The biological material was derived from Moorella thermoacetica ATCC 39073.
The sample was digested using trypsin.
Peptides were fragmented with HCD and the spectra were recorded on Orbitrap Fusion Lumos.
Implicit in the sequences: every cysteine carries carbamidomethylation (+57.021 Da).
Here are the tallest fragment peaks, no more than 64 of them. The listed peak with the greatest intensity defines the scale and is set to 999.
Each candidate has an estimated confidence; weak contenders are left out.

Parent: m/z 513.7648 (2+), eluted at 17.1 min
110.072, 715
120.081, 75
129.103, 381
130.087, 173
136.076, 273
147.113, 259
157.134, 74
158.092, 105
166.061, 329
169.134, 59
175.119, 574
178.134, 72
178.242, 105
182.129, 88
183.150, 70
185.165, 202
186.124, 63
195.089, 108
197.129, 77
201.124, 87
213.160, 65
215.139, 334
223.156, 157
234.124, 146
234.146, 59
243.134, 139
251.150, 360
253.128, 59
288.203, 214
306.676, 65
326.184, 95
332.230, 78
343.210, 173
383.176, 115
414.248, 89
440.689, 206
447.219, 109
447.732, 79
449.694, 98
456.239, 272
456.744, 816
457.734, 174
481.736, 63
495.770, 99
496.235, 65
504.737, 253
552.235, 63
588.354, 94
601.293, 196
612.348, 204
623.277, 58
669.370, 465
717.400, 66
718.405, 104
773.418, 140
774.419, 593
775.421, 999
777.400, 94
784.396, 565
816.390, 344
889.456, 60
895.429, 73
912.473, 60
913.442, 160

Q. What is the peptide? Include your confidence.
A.
1) LEDGPTAPAR	0.99

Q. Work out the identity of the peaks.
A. {"158.092": "y1-NH3", "175.119": "y1", "215.139": "a2", "243.134": "b2", "306.676": "y6++", "326.184": "y3-NH3", "343.210": "y3", "414.248": "y4", "612.348": "y6", "669.370": "y7", "784.396": "y8", "895.429": "y9-H2O", "913.442": "y9"}

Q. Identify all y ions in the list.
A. y1, y3, y4, y6, y7, y8 and y9.